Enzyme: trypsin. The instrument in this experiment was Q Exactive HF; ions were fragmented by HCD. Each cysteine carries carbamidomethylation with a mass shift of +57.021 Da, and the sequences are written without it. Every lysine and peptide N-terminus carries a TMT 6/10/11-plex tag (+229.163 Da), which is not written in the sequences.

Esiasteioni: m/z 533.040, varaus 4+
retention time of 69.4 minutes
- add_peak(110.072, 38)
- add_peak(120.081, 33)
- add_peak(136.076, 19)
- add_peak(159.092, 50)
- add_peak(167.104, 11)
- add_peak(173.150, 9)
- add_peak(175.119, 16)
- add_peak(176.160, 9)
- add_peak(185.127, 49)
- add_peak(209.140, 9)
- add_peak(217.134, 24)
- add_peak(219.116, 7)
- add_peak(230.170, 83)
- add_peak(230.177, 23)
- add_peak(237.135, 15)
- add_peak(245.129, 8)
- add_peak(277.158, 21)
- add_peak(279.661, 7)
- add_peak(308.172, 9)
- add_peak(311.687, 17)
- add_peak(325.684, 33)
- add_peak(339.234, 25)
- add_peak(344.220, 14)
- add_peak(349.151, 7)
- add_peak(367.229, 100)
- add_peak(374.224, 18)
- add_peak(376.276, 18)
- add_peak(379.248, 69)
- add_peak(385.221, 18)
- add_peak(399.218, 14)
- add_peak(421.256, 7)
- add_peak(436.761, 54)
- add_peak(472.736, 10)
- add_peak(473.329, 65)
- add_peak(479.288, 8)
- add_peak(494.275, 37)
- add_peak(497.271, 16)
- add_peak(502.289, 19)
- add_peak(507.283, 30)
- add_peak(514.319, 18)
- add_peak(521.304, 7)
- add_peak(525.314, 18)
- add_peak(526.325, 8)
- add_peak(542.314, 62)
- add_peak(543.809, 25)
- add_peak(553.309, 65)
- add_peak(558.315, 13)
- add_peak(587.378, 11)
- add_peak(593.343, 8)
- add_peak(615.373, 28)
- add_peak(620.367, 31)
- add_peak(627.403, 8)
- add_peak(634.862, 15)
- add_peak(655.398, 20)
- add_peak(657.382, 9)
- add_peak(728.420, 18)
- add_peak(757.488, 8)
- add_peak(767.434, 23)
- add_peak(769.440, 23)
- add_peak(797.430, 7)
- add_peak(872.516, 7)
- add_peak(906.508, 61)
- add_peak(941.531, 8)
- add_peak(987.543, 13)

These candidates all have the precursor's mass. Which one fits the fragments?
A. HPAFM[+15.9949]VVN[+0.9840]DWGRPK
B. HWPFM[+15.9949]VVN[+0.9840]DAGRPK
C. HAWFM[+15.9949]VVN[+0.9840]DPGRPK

(B)
Matched b and y ions by option: 7 for A, 17 for B and 4 for C.

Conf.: 99%
Peaks accounted for:
110.07: Imm-H
120.08: Imm-F
159.09: Imm-W
217.13: internal PF-28
230.17: intact tag
245.13: internal PF
277.16: b2^2
325.68: b3^2
339.23: a1
367.23: b1
376.28: y1
379.25: y5^2
399.22: b4^2
436.76: y6^2
472.74: b5^2
473.33: y2
494.28: y7^2
525.31: a2
543.81: y8^2
553.31: b2
593.34: y9^2
757.49: y5
769.44: a4
797.43: b4
872.52: y6
987.54: y7